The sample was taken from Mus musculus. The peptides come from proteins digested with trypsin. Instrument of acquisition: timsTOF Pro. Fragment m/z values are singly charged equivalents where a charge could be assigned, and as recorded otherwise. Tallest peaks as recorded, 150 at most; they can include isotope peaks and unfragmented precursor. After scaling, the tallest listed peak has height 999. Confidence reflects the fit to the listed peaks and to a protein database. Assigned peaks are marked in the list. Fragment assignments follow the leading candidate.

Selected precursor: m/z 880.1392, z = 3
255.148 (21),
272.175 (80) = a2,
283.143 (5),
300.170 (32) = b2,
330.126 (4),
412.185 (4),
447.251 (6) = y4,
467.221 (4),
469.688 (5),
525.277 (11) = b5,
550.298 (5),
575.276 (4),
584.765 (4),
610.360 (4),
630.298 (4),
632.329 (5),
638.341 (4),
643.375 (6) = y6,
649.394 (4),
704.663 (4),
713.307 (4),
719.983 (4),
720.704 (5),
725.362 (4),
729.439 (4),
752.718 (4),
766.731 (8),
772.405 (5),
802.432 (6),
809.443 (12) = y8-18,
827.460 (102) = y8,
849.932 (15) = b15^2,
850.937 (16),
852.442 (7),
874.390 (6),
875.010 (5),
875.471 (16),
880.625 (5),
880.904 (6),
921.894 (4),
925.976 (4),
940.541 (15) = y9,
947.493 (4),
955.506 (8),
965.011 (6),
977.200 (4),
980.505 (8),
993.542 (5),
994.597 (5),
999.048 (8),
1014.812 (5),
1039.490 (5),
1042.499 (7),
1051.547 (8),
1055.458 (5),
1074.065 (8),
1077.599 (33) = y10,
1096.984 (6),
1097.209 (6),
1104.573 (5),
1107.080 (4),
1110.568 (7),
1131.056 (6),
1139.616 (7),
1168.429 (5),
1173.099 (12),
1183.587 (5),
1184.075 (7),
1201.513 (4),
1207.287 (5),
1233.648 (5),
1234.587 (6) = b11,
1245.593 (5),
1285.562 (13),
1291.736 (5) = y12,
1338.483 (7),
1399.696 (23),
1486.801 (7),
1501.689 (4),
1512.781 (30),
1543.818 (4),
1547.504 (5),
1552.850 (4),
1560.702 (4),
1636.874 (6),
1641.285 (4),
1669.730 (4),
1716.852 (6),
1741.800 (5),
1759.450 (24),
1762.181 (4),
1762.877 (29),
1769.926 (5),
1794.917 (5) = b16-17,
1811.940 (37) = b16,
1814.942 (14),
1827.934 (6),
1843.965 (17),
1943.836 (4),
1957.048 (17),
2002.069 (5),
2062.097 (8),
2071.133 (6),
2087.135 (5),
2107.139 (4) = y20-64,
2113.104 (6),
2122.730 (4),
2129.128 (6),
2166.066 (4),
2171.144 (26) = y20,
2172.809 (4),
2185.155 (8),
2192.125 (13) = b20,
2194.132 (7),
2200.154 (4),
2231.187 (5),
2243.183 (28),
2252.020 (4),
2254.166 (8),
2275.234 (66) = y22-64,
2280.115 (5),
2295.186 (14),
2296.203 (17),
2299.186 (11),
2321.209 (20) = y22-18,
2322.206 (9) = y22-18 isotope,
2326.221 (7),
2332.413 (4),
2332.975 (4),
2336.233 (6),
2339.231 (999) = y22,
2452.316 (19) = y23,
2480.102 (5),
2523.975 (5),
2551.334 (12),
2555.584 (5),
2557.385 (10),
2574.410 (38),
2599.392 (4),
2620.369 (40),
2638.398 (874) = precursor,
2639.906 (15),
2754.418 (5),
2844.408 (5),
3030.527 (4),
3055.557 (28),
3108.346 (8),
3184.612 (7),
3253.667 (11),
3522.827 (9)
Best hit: WLPAGDALLQM[+15.9949]ITIHLPSPVTAQK, carrying a sodium ion in place of a proton (+21.982 Da) at an undetermined site
Posterior probability: 0.40
Next best: other - 0.60
Neutral mass: 2637.396 Da